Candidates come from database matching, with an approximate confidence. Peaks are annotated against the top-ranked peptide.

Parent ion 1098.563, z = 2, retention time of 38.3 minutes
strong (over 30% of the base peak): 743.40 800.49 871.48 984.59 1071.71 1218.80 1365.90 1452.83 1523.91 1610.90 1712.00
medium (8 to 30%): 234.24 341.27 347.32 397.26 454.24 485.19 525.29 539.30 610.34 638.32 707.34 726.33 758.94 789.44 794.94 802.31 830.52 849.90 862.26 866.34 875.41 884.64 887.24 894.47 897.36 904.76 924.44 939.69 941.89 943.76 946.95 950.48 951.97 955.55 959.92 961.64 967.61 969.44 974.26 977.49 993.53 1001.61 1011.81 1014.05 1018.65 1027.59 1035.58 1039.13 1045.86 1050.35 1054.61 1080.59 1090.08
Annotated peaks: 871.48 [y8], 800.49 [y7], 1452.83 [y13], 1218.80 [y11], 1071.71 [y10], 743.40 [y6], 1610.90 [y15], 1365.90 [y12], 1523.91 [y14], 1712.00 [y16], 984.59 [y9], 726.33 [b8-H2O], 485.19 [b5], 967.61 [y9-NH3], 347.32 [y3], 234.24 [y2]
Rank 1: AVANETSASFFSIAGPE(+57.02)IISK
ID confidence: leaning
Measured neutral mass: 2195.111 Da

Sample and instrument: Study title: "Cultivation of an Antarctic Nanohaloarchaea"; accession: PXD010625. Recorded for this sample: run type: fraction series; organism: Candidatus Nanohaloarchaeum antarcticus with Halorubrum lacusprofundi (enrichment co-culture); material: cells (whole cell protein extract); extract: SDS-PAGE gel slice, in-gel trypsin digest; fraction: gel slice 95-175 kDa. Digestion protease: trypsin. Source instrument: Orbitrap Fusion Lumos. Low-resolution MS/MS; allow 0.5 m/z on fragment masses.